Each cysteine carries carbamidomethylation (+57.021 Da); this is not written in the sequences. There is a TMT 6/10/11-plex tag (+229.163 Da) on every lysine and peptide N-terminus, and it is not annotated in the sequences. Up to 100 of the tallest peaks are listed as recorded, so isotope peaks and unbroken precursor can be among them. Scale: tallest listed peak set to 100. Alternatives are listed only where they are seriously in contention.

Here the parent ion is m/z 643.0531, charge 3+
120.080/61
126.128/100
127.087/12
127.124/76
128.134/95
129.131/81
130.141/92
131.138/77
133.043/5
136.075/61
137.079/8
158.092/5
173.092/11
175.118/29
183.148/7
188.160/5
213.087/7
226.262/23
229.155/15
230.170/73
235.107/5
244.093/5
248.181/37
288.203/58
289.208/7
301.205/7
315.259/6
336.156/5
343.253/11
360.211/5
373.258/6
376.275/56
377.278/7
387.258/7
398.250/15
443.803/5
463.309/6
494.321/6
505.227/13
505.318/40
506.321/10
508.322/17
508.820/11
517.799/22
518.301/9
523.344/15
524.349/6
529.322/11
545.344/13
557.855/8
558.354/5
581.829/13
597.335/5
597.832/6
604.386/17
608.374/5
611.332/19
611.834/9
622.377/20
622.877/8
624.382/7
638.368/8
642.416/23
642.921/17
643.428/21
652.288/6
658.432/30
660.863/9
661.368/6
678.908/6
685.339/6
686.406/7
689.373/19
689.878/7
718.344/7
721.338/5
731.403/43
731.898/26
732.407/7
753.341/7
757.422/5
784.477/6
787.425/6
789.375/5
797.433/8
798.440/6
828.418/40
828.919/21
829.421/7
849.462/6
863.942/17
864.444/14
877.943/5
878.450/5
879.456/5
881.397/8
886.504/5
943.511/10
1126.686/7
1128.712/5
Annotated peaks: y1 (175.118), y2 (288.203), b2^2+ (387.258), b3^2+ (443.803), b4^2+ (508.322), b5^2+ (557.855), b6^2+ (622.377), y1-17 (158.092), cleaved tag (230.170), reporter ion (126.128), reporter ion (127.124), reporter ion (128.134), reporter ion (129.131), reporter ion (130.141), reporter ion (131.138), y2 13C (289.208), b4^2+ 13C (508.820), b5^2+ 13C (558.354), b6^2+ 13C (622.877)
Peptide: KWLEVEIAPDIR (probable)
PTMs: only the fixed ones; Calculated monoisotopic mass: 1926.1344 Da; Precursor mass error: +1.6 ppm; Matched intensity: 42%; Backbone bonds with an ion: 7 of 11; Source protein: Protein RRP5 homolog (PDCD11, Q14690); Location: 1164-1175; Species: Homo sapiens; Measured neutral mass: 1926.137 Da; Order not shown by the fragments: K1-W2, I7-D10

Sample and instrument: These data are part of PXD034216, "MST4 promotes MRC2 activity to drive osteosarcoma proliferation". Material from Homo sapiens was analysed. Conditions of this sample: strain: SaOS-2; material: osteosarcoma cells; tmt mix: MST4 overexpression and empty vector control, three replicates each. The peptides result from digestion with trypsin. How were the spectra acquired? On Orbitrap Fusion, using HCD.